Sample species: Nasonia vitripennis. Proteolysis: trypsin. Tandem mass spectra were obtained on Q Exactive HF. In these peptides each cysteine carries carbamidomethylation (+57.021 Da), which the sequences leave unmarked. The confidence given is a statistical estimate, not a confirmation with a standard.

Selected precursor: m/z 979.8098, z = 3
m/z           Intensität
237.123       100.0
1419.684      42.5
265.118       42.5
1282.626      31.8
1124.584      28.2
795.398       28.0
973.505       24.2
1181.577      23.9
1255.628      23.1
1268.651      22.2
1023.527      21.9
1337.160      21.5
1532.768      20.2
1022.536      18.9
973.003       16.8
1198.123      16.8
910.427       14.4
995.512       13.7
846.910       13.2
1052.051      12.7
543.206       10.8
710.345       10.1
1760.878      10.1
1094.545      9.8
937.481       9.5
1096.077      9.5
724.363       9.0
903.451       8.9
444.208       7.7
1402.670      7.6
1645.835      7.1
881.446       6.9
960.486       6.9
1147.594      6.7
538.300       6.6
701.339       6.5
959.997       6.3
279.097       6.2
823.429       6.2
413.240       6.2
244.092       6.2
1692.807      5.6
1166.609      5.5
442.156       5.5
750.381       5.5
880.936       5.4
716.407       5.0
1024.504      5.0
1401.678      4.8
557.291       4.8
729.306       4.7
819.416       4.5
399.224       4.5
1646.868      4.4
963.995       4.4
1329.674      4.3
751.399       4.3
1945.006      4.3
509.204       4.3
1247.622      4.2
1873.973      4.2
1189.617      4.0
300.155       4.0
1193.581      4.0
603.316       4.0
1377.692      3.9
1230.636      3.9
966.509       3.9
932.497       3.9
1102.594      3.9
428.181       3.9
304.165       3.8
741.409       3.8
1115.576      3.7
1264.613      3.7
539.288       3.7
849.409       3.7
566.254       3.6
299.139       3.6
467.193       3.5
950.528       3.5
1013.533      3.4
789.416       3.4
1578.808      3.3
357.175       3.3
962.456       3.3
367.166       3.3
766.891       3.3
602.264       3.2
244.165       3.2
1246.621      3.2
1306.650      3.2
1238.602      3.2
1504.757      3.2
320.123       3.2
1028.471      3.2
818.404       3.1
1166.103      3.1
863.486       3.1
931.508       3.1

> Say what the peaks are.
{"y4": 538.300, "y6 +GE": 724.363, "y7 +A": 795.398, "y8 +D": 910.427, "y10 +AL": 1094.545, "y11 +S": 1181.577, "y12 +T": 1282.626, "y13 +H": 1419.684, "y13++": 710.345, "y14 +I": 1532.768, "y14++": 766.891, "y15 +I": 1645.835, "y15++": 823.429, "y16 +D": 1760.878, "y16++": 880.936, "y17 +L": 1873.973, "y17++": 937.481, "y18 +A": 1945.006, "y18++": 973.003, "y19++ +V": 1022.536, "y20++ +F": 1096.077, "y21++ +G": 1124.584, "y22++ +F": 1198.123, "y23++ +D": 1255.628, "y24++ +Y": 1337.160, "b2 +TY": 265.118, "b3 +Y": 428.181, "b4 +D": 543.206, "y12-H2O": 1264.613, "y13-H2O": 1401.678, "y13-NH3": 1402.670, "y13-H2O++": 701.339, "y18-H2O++": 963.995, "y19-H2O++": 1013.533, "y21-H2O++": 1115.576, "y22-NH3++": 1189.617, "y23-H2O++": 1246.621, "a2": 237.123, "int. DAG": 244.092, "int. YD": 279.097, "int. ALD": 300.155, "int. GFV": 304.165, "int. DFG": 320.123, "int. LDAG": 357.175, "int. VALD": 399.224, "int. ALDI": 413.240, "int. DFGF": 467.193, "y16++ M+1": 881.446, "y18++ M+1": 973.505}

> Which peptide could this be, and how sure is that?
  TYYDFGFVALDIIHTSALDAGEYTVR | 90%

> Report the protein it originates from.
Titin (A0A7M7QQV0), residues 1198 to 1223 (other genes whose proteins hold it: 8).